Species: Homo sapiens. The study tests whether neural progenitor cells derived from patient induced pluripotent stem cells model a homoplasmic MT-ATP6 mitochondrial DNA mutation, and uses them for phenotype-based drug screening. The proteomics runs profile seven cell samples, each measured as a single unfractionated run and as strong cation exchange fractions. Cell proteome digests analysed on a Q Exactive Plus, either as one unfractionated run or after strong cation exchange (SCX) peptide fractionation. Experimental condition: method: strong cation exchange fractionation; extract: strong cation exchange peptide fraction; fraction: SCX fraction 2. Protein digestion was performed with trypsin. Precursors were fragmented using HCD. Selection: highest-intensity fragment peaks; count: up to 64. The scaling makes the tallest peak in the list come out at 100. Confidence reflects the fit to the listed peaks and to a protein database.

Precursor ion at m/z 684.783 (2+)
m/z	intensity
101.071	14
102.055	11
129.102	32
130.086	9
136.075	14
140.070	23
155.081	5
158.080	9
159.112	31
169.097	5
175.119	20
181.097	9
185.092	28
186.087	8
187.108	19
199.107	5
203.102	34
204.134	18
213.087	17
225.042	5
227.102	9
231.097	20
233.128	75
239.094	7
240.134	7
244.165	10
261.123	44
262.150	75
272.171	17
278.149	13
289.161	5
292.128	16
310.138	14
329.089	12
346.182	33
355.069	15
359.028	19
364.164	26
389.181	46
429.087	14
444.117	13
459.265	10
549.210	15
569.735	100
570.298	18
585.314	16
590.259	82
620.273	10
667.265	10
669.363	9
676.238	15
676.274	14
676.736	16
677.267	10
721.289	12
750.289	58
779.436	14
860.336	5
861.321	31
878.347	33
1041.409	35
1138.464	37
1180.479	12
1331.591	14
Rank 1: ETPYQC[Carbamidomethyl]PEC[Carbamidomethyl]GK, 99%
Modifications: carbamidomethylation on C6 and carbamidomethylation on C9 | Calculated mass: 1367.5486 Da | Share of listed intensity explained: 60% | Backbone bonds with an ion: 7 of 10 | Protein: Zinc finger protein 329 (ZNF329, Q86UD4) | Taxon: Homo sapiens | Precursor neutral mass: 1367.551 Da | Order not shown by the fragments: E1-T2, P7-E8, G10-K11
Peaks accounted for: 569.74 (y9^2); 590.26 (y5); 233.13 (int PY-CO); 750.29 (y6); 389.18 (int PYQ); 261.12 (int PY); 1138.46 (y9); 1041.41 (y8); 203.10 (a2); 878.35 (y7); 129.10 (y1-H2O); 861.32 (y7-NH3); 364.16 (y3); 231.10 (b2); 187.11 (y2-NH3); 204.13 (y2); 213.09 (b2-H2O); 292.13 (int YQ); 549.21 (int PYQC[Carbamidomethyl]); 136.08 (imm(Y)); 310.14 (b3-H2O); 101.07 (imm(Q)); 102.06 (a1); 227.10 (int PE); 130.09 (y1-NH3); 181.10 (int TP-H2O); 199.11 (int TP); 860.34 (y7-H2O)